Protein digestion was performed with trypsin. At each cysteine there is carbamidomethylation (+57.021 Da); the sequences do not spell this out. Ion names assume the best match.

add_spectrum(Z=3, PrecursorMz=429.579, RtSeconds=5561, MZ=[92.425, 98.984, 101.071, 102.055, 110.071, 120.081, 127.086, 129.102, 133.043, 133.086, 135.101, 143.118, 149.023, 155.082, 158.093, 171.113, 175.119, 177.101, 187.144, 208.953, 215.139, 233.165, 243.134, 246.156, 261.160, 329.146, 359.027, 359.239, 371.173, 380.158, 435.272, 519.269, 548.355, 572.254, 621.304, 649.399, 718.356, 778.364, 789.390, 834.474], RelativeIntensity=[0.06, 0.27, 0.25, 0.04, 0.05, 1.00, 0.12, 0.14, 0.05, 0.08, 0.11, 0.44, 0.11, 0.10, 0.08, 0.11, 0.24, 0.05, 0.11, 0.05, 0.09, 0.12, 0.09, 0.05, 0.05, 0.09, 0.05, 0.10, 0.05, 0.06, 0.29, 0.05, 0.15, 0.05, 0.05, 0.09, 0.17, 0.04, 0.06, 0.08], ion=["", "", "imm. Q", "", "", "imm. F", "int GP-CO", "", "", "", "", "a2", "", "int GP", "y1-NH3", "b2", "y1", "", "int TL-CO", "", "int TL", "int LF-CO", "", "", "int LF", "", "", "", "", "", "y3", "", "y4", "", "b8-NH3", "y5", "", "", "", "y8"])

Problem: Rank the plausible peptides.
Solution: GLQGPGGATLFLR
Match confidence: confident, 99%
Other possibilities: n/a

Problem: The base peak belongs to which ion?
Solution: The ion at m/z 120.081 is imm. F, corresponding to the immonium ion of phenylalanine.